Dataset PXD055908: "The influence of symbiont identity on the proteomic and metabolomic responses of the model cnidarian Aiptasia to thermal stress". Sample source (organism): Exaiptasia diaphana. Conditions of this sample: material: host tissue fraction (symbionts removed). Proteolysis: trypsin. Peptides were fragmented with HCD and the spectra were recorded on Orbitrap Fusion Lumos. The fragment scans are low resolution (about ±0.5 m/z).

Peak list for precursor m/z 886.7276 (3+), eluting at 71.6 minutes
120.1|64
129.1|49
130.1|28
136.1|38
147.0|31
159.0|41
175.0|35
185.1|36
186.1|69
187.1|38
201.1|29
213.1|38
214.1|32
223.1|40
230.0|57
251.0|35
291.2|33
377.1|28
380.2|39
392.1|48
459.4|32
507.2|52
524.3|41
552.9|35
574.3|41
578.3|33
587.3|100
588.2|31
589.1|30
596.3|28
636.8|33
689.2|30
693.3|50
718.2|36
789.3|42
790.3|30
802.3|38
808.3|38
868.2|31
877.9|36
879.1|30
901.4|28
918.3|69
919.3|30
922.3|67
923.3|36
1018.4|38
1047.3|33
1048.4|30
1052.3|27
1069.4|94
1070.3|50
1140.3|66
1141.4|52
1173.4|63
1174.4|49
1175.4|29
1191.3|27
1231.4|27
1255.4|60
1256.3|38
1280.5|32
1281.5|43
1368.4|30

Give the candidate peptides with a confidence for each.
1) [+57.0215]-KM[+15.9949]QQEAEEGSVLDAFNDWDTSGK [fairly high, 85%]
2) another sequence or form [very low, 15%]

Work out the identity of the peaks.
  120.1 imm F
  129.1 y1-H2O
  147.0 y1
  159.0 imm W
  186.1 b1
  291.2 y3
  392.1 y4
  507.2 y5
  524.3 b8 2+
  552.9 b9 2+
  596.3 b10 2+
  693.3 y6
  718.2 b5
  789.3 b6
  808.3 y7
  901.4 b7-NH3
  918.3 b7
  919.3 b7 13C
  922.3 y8
  923.3 y8 13C
  1047.3 b8
  1052.3 y9-NH3
  1069.4 y9
  1070.3 y9 13C
  1140.3 y10
  1141.4 y10 13C
  1191.3 b10
  1255.4 y11
  1256.3 y11 13C
  1368.4 y12

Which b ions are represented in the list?
b1, b5, b6, b7, b8, b9 and b10.

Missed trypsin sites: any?
Uncut after K1; total 1.

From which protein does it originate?
EF-hand domain-containing protein (A0A913YXA9), residues 78 to 100.